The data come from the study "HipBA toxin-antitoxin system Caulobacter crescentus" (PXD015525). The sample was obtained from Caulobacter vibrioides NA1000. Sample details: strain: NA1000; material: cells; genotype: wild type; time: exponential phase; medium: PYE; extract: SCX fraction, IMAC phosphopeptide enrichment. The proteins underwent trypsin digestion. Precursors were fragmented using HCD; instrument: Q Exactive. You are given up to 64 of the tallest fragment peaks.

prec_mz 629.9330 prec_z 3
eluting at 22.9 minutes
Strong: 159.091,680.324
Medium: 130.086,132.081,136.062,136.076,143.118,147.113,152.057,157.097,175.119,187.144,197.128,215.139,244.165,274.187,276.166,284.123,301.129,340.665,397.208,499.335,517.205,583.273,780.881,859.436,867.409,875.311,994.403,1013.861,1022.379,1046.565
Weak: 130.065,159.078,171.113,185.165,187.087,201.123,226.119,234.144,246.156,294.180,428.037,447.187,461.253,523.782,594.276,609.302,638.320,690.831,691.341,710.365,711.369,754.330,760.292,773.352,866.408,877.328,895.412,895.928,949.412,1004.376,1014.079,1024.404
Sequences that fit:
- HYTDGGEDFWPGEYSK - confident, 99%
Modified residues: none
Elemental formula: C86H110N20O29
Calculated monoisotopic mass: 1886.7748 Da
Cleavages seen: 10 of 15
From protein: Phosphoesterase (CCNA_01190, A0A0H3C7I9)
Organism: Caulobacter vibrioides
Precursor neutral mass: 1886.777 Da
Peaks accounted for:
130.086 → y1-NH3
136.076 → imm Y
147.113 → y1
159.091 → imm W
234.144 → y2
284.123 → int(PGE)
301.129 → b2
340.665 → y6^2
397.208 → y3
447.187 → int(PGEY)
517.205 → b4
583.273 → y5
680.324 → y6
760.292 → b7
866.408 → y7
875.311 → b8
1004.376 → b9-H2O
1022.379 → b9